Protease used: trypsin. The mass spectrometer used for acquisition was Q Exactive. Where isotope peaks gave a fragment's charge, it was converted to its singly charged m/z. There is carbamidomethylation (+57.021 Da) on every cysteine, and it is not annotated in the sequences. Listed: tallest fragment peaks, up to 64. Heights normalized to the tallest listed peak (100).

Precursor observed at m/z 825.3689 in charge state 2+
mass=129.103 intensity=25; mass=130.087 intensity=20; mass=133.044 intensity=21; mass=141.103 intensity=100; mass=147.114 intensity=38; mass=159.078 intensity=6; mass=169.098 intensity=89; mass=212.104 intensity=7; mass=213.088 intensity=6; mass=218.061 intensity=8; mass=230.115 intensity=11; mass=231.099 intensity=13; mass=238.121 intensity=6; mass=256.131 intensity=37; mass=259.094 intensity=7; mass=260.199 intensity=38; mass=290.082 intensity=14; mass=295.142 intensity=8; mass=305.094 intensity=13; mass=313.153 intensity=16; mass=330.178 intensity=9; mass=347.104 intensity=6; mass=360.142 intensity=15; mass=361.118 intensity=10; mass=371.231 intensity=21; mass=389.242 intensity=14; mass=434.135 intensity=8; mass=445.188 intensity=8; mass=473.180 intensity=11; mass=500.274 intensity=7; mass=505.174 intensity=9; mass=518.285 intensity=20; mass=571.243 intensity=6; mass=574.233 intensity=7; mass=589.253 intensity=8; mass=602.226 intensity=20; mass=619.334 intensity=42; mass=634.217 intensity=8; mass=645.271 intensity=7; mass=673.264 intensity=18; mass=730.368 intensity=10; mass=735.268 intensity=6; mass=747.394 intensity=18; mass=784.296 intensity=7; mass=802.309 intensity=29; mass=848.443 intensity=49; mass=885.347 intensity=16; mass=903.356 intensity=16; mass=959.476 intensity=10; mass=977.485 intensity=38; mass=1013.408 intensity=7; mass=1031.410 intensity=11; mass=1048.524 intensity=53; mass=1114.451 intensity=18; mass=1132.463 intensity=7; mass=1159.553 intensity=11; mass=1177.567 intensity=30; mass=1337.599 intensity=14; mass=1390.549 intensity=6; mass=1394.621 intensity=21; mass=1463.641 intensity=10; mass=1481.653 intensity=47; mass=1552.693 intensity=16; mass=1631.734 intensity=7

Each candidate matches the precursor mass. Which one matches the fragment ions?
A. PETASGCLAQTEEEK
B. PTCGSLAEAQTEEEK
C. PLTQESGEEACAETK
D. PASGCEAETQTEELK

Best fit: D
Totals of matched b and y ions: 2 for A, 2 for B, 2 for C and 25 for D.

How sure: 99%
Fragment ions: y1 +K at 147.114, y2 +L at 260.199, y3 +E at 389.242, y4 +E at 518.285, y5 +T at 619.334, y6 +Q at 747.394, y7 +T at 848.443, y8 +E at 977.485, y9 +A at 1048.524, y10 +E at 1177.567, y11 +C at 1337.599, y12 +G at 1394.621, y13 +S at 1481.653, y14 +A at 1552.693, b2 +PA at 169.098, b3 +S at 256.131, b4 +G at 313.153, b5 +C at 473.180, b6 +E at 602.226, b7 +A at 673.264, b8 +E at 802.309, b9 +T at 903.356, b10 +Q at 1031.410, b11 +T at 1132.463, b13 +EE at 1390.549, y1-H2O at 129.103, y1-NH3 at 130.087, y3-H2O at 371.231, y4-H2O at 500.274, y6-NH3 at 730.368, y8-H2O at 959.476, y10-H2O at 1159.553, y13-H2O at 1463.641, b3-H2O at 238.121, b4-H2O at 295.142, b8-H2O at 784.296, b9-H2O at 885.347, b10-H2O at 1013.408, b11-H2O at 1114.451, a2 at 141.103, a5 at 445.188, a6 at 574.233, a7 at 645.271, int. AS at 159.078, int. TQ-H2O at 212.104, int. ET-H2O at 213.088, int. GC at 218.061, int. TQ at 230.115, int. ET at 231.099, int. EE at 259.094, int. CE at 290.082, int. SGC at 305.094, int. GCE at 347.104, int. TEE at 360.142, int. CEA at 361.118, int. SGCE at 434.135, imm(C(cam)) at 133.044